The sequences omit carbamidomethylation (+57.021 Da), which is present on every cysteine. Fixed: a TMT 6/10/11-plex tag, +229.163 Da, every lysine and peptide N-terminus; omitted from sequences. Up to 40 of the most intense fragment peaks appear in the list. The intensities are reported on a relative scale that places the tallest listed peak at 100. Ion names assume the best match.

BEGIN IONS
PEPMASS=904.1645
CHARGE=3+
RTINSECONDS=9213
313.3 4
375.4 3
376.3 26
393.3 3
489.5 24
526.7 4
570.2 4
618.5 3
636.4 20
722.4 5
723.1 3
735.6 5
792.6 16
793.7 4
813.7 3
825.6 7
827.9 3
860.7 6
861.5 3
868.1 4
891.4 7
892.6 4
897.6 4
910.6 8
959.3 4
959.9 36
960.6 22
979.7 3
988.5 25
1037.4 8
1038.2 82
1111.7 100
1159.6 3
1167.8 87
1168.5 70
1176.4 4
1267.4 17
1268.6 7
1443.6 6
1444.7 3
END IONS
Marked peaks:
- y1, 376.3
- y2, 489.5
- y3, 636.4
- y4, 735.6
- y5, 792.6
- y6, 891.4
- y12(2+), 722.4
- b1, 393.3
- b10, 1267.4
- b14(2+), 825.6
- b17(2+), 959.9
- b18(2+), 988.5
- b19(2+), 1038.2
- b21(2+), 1167.8
- y3-H2O, 618.5
- b18-H2O(2+), 979.7
- b6 or b16(2+), 910.6
- y5 M+1, 793.7
- y6 M+1, 892.6
Sequence: YPSFGEAASQPDGLAVVGVFLK (90%)
PTMs: only the fixed ones
Molecular formula: C121[13C]8H198N26[15N]2O35
Calculated mass: 2709.4783 Da
Mass error: -2.5 ppm
Intensity explained: 59%
Bond coverage: 9 of 21
From protein: Carbonic anhydrase (cahz, A0A671VMP8)
Location: 127-148
Organism: Sparus aurata
Neutral mass: 2709.472 Da
Order not fixed by the main ion series: P2-Q10, P11-L14, A15-V16

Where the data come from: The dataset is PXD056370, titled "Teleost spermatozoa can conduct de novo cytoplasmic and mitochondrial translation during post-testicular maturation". The origin of the sample is Sparus aurata. Peptides were generated by digestion with trypsin. Peptides were fragmented with CID. Fragment m/z values are accurate only to about 0.5.